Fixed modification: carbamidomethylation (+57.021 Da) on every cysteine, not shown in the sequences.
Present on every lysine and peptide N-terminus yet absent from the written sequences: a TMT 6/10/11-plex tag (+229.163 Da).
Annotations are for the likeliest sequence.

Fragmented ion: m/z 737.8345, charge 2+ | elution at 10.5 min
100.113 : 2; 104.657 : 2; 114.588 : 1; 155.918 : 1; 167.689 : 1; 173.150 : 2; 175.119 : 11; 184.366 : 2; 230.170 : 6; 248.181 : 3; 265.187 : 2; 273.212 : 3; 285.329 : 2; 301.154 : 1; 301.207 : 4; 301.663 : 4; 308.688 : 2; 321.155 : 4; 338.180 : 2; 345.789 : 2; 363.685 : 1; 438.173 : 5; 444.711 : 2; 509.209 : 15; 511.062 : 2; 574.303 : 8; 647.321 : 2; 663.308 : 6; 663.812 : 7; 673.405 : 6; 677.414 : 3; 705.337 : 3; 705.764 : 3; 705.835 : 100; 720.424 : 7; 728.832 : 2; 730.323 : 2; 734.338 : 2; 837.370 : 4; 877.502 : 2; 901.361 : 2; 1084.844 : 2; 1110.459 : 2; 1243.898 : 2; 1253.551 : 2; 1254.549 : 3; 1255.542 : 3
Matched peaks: y1 +R = 175.119 | y2 +Y = 338.180 | y7 = 901.361 | b1 +A = 301.207 | b4 +SAD = 574.303 | b5 +C = 734.338 | y2-NH3 = 321.155 | y7-CH4SO = 837.370 | y10-CH4SO = 1110.459 | a1 = 273.212 | p-CH4SO^2+ = 705.835 | p-H2O^2+ = 728.832 | whole tag = 230.170
Matches:
1. ASADCM[Oxidation]AANYR, confident
Elemental formula: C56[13C]4H96N17[15N]O21S2 | Calculated mass: 1473.6543 Da | Mass error: +0.1 ppm | Bond coverage: 5 of 10 | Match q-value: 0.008 | Precursor neutral mass: 1473.654 Da

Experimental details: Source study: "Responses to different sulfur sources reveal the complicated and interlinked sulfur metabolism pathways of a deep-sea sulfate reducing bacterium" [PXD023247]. The sample was taken from Oceanidesulfovibrio marinus. Sample conditions: run type: fraction series; strain: CS1; material: cells. Cleaved with trypsin. Instrument = Q Exactive Plus; fragmentation = HCD.